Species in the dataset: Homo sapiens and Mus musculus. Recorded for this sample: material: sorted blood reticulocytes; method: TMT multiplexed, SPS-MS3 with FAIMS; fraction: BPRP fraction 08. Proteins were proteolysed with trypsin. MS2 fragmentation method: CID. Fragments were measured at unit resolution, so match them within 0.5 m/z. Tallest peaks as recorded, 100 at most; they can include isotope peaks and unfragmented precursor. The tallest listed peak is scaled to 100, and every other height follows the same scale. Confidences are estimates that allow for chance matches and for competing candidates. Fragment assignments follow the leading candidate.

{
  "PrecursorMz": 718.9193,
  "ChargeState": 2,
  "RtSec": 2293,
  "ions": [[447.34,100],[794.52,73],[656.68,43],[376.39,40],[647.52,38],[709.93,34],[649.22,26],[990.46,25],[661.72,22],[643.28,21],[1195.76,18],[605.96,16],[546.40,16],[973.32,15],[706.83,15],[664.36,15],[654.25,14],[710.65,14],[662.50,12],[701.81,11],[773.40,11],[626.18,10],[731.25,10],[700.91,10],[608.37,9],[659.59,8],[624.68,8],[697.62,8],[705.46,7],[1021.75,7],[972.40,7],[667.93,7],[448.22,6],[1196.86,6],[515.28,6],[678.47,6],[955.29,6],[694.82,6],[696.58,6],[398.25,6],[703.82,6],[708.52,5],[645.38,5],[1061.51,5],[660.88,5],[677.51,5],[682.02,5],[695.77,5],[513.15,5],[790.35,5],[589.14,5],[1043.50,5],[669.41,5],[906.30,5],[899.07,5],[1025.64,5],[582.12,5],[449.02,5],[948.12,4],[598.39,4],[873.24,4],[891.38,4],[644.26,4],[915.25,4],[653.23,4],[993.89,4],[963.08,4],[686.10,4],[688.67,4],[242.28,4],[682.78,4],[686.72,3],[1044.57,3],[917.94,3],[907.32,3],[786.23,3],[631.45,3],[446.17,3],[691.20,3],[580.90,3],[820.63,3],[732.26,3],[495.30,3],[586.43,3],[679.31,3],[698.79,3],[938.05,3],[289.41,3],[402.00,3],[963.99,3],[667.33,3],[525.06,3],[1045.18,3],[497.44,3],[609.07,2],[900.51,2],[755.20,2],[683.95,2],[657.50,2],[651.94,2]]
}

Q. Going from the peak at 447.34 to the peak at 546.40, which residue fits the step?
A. Gap 99.06: valine (V), residue mass 99.07.

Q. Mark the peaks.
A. 242.28 [b2]; 376.39 [y1]; 398.25 [b4-18]; 447.34 [y2]; 448.22 [y2 iso1]; 546.40 [y3]; 643.28 [b6]; 644.26 [b6 iso1]; 647.52 [y4]; 709.93 [precursor-18^2+]; 773.40 [b7-17]; 790.35 [b7]; 794.52 [y5]; 891.38 [b8]; 990.46 [b9]; 1021.75 [y7]; 1043.50 [b10-18]; 1061.51 [b10]; 1195.76 [y9]; 1196.86 [y9 iso1]

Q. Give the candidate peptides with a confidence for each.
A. LQSSNIFTVAK(+229.16) [secure, 99%]

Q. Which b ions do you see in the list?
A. b2, b6, b7, b8, b9 and b10.

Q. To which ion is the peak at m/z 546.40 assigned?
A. m/z 546.40 corresponds to y3, i.e. the last 3 residues (VAK), charge 1+.

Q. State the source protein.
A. AP-1 complex subunit beta-1 (AP1B1, Q10567, Homo sapiens), residues 877 to 887 (not unique: other genes encoding it, 1).

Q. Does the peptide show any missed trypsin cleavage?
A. No, none.